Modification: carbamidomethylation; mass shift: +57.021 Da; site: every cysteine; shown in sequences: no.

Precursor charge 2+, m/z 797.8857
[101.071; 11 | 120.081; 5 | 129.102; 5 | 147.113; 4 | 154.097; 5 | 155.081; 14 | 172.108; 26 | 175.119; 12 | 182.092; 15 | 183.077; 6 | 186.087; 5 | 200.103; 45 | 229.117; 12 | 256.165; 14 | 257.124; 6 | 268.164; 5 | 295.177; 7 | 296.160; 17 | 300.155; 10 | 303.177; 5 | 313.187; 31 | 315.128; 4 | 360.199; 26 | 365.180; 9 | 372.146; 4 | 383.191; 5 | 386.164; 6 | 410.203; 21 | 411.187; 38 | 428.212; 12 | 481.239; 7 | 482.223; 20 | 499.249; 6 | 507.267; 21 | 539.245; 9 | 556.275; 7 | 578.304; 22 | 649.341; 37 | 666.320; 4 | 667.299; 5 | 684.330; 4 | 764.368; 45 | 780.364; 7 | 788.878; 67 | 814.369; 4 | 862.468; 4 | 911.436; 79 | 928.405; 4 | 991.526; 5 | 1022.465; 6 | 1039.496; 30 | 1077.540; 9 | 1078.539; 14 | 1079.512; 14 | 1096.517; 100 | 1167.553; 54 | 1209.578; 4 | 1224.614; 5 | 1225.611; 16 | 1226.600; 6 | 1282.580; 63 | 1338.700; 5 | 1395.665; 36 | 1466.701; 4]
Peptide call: QALDAGQFDAAFGGAR 99%
Modifications: none
Elemental formula: C69H103N21O23
Monoisotopic mass: 1593.7536 Da
Error: +2.1 ppm
Matched intensity: 85%
Order not fixed by the main ion series: G14-A15
Marked peaks: y11 = 1096.517, y9 = 911.436, p-H2O²⁺ = 788.878, y13 = 1282.580, y12 = 1167.553, y8 = 764.368, b2 = 200.103, b4-NH3 = 411.187, y7 = 649.341, y14 = 1395.665, b3 = 313.187, y10 = 1039.496, a2 = 172.108, y4 = 360.199, y6 = 578.304, y5 = 507.267, b4-H2O = 410.203, b5-NH3 = 482.223, b3-NH3 = 296.160, b2-H2O = 182.092, b4 = 428.212, y1 = 175.119, int. LD = 229.117, a1 = 101.071, int. ALD = 300.155, b6-NH3 = 539.245, b3-H2O = 295.177, b6 = 556.275, b5-H2O = 481.239, b5 = 499.249, int. AGQ = 257.124, y10-NH3 = 1022.465, b2-NH3 = 183.077, b7-NH3 = 667.299, immonium F = 120.081, y3 = 303.177, int. GQ = 186.087, b7 = 684.330, y15 = 1466.701, b8-NH3 = 814.369, b7-H2O = 666.320

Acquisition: The peptides result from digestion with trypsin. Instrument: Orbitrap Exploris 480; fragmentation: HCD.